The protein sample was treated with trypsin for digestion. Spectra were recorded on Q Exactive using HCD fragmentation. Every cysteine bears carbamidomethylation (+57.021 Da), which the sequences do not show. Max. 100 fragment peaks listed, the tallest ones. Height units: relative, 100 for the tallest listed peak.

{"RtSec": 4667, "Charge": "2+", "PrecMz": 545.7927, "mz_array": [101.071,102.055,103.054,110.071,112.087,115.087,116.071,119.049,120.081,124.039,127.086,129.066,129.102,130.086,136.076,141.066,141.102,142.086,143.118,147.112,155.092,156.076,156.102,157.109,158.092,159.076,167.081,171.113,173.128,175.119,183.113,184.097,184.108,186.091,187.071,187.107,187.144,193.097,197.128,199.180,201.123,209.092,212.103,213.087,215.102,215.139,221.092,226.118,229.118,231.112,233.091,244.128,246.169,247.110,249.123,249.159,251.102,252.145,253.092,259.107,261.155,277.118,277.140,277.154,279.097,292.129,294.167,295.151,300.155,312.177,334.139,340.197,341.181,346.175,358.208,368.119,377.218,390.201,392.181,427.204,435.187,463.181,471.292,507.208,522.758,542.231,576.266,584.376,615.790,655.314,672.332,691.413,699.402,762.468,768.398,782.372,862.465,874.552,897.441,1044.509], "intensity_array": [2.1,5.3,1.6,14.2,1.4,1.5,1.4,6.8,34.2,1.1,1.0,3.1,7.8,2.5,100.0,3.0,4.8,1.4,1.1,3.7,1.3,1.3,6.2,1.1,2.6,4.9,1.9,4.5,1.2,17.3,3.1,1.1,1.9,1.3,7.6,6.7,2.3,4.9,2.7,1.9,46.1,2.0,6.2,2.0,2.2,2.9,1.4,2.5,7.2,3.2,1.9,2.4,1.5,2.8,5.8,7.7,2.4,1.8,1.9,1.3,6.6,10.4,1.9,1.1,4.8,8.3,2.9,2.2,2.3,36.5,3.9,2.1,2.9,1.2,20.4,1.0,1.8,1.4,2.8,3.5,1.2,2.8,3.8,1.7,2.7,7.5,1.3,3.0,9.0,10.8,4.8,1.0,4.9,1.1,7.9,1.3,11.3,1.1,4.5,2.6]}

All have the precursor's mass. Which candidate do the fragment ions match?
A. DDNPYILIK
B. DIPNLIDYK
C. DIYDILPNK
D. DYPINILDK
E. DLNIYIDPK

C, which is DIYDILPNK. The number of matched b and y ions is 1 for A, 3 for B, 10 for C, 2 for D and 3 for E.

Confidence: almost certain, 99%
Fragment ions: Y immonium 136.076 | a2 201.123 | y3 358.208 | y7 862.465 | y1-H2O 129.102 | b2 229.118 | y2 261.155 | y6 699.402 | y4 471.292 | y1 147.112 | y5 584.376 | y3-NH3 341.181 | b3 392.181 | y1-NH3 130.086 | y2-NH3 244.128 | y3-H2O 340.197 | b4 507.208